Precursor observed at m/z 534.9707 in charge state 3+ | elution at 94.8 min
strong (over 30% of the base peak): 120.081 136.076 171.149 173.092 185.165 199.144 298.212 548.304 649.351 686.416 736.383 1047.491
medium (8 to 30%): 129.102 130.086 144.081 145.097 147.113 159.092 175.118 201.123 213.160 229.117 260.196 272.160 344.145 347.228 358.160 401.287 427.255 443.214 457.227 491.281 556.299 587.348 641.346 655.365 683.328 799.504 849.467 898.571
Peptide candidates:
* VVVVEDLISTGGSSLK	very strong, 99%
Monoisotopic mass: 1601.8876 Da
Precursor error: +1.7 ppm
Explained intensity: 58%
Bonds covered: 11 of 15
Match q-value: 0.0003
Neutral mass: 1601.890 Da
Residues whose order the peaks leave open: V4-D6, G12-S13
Assigned peaks:
129.10 → y1-18
130.09 → y1-17
147.11 → y1
171.15 → a2
199.14 → b2
201.12 → int(IS)
229.12 → int(VE)
260.20 → y2
298.21 → b3
344.15 → int(VED)
347.23 → y3
358.16 → int(EDL)
427.26 → int(VVVE)
443.21 → int(VVED)
457.23 → int(VEDL)
491.28 → y5
548.30 → y6
641.35 → b6
649.35 → y7
736.38 → y8
849.47 → y9

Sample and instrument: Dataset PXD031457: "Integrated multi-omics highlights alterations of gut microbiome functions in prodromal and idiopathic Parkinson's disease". Recorded for this sample: organism: human gut metagenome; material: feces. The sample was digested using trypsin. These spectra were measured on Q Exactive HF.